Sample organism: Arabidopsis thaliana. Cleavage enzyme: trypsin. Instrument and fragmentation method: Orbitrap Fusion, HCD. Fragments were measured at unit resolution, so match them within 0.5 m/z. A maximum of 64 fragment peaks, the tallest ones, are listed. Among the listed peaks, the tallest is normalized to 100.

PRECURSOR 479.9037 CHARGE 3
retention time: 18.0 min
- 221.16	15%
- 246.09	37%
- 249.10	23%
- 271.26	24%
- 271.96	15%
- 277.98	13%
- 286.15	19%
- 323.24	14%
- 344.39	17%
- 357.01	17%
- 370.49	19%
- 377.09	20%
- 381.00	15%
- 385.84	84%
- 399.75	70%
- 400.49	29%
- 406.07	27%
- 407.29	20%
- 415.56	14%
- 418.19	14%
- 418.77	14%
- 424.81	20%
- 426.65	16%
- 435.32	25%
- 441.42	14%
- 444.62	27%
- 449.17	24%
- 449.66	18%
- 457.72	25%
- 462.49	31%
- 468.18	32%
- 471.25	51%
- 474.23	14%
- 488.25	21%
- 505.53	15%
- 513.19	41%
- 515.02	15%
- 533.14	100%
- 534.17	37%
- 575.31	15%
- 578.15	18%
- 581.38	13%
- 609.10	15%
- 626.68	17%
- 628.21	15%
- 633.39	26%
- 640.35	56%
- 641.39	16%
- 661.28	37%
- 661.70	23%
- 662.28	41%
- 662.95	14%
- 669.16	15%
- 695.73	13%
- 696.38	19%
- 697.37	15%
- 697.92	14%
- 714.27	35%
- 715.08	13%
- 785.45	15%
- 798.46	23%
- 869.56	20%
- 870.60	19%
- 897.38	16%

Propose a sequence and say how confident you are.
NRFDQHVQEKH
How sure: 0.99
Lower-ranked matches: none

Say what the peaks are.
y5 at 640.35, y10^2+ at 662.28, b3 at 418.19, b4 at 533.14, b5 at 661.28, b6 at 798.46, b6^2+ at 399.75, b7 at 897.38, b7^2+ at 449.17, b8^2+ at 513.19, b9^2+ at 578.15, b9^3+ at 385.84, b2 or y4^2+ at 271.26, precursor-H2O^3+ at 474.23, b4 iso1 at 534.17, y5 iso1 at 641.39

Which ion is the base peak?
At m/z 533.14 the ion is b4, which denotes the first 4 residues (NRFD), charge 1+.